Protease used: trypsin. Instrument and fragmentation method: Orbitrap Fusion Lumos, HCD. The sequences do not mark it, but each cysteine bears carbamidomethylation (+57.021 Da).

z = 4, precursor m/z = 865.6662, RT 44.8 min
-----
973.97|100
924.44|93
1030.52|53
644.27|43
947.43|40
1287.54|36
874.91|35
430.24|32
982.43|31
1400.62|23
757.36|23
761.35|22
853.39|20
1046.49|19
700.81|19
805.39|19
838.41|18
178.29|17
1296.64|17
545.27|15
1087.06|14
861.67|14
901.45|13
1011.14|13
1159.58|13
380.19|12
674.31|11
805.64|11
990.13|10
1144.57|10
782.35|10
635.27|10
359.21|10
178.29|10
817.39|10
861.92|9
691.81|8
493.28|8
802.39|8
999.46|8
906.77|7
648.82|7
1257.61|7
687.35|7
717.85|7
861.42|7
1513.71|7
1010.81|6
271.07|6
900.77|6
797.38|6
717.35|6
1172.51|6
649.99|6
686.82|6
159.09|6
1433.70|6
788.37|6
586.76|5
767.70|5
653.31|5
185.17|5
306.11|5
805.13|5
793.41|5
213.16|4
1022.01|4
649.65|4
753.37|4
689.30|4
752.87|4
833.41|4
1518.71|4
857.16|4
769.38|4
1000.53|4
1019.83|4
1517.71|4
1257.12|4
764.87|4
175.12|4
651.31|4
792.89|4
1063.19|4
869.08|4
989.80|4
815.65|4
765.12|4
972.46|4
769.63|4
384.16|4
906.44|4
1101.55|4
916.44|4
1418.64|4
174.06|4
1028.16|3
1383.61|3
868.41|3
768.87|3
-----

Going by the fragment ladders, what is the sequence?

A neutral mass of 3458.636 Da follows from the precursor at m/z 865.6662 with charge 4+.

With water plus a proton (19.018) as the starting point, the y ladder from the C-terminus reads:
y1 175.12: +156.10 = R
y3 359.21: +184.09 = possibly P + S (order not shown)
y4 430.24: +71.03 = A
y5 545.27: +115.03 = D
y6 674.31: +129.04 = E
y7 761.35: +87.04 = S
y8 947.43: +186.08 = W
y9 1046.49: +99.06 = V
y10 1159.58: +113.09 = L/I
y11 1296.64: +137.06 = H
y12 1433.70: +137.06 = H
Remaining mass between the last y ion and MH+: 2025.94 = a gap, not read here

b ladder as read from the N-terminus, with a proton (1.007) as the base:
b? 380.19: +379.18 = a gap, not read here
b? 493.28: +113.09 = L/I
b? 653.31: +160.03 = C(+57.02)
b? 782.35: +129.04 = E
b? 853.39: +71.04 = A
b? 982.43: +129.04 = E
b? 1172.51: +190.08 = W(+3.99)
b? 1287.54: +115.03 = D
b? 1400.62: +113.08 = L/I
b? 1513.71: +113.09 = L/I

The complement of y 1433.70 lies 513.24 from b 1513.71: a gap, not read here

What the steps support is [379.18 Da]LCEAEW[+3.9949]DLL[513.24 Da]HHLVWSEDA[184.09 Da]R; they leave the rest open. I and L are not distinguished.

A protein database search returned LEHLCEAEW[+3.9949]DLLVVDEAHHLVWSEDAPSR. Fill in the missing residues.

LEH accounts for the 379.18 gap (calc. 379.186).
VVDEA accounts for the 513.24 gap (calc. 513.243).
PS accounts for the 184.09 gap (calc. 184.085).
The whole peptide comes to 3458.620 Da, against 3458.636 measured.

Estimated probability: 90%
Annotation: {"175.12": "y1+ +R", "359.21": "y3+ +PS", "430.24": "y4+ +A", "545.27": "y5+ +D", "674.31": "y6+ +E", "761.35": "y7+ +S", "947.43": "y8+ +W", "1046.49": "y9+ +V", "1159.58": "y10+ +L", "1296.64": "y11+ +H", "648.82": "y11++", "1433.70": "y12+ +H", "717.35": "y12++", "752.87": "y13++ +A", "817.39": "y14++ +E", "874.91": "y15++ +D", "924.44": "y16++ +V", "973.97": "y17++ +V", "649.65": "y17+++", "1030.52": "y18++ +L", "687.35": "y18+++", "1087.06": "y19++ +L", "1144.57": "y20++ +D", "989.80": "y25+++", "805.13": "y27++++ +HL", "380.19": "b3+ +LEH", "493.28": "b4+ +L", "653.31": "b5+ +C", "782.35": "b6+ +E", "853.39": "b7+ +A", "982.43": "b8+ +E", "1172.51": "b9+ +W[+3.9949]", "586.76": "b9++", "1287.54": "b10+ +D", "644.27": "b10++", "1400.62": "b11+ +L", "700.81": "b11++", "1513.71": "b12+ +L", "757.36": "b12++", "767.70": "b19+++", "805.39": "b20+++ +L", "1257.12": "b21++ +V", "838.41": "b21+++", "972.46": "b24+++ +WSE", "1010.81": "b25+++ +D", "1022.01": "y18-NH3++", "635.27": "b10-H2O++", "691.81": "b11-H2O++", "861.42": "p-NH3++++", "185.17": "int. LV-CO", "213.16": "int. LV", "306.11": "int. W[+3.9949]D", "159.09": "immonium W", "649.99": "y17+++ isotope", "717.85": "y12++ isotope", "753.37": "y13++ isotope", "861.67": "p-NH3++++ isotope", "861.92": "p-NH3++++ 2nd isotope", "990.13": "y25+++ isotope", "1011.14": "b25+++ isotope", "1257.61": "b21++ isotope"}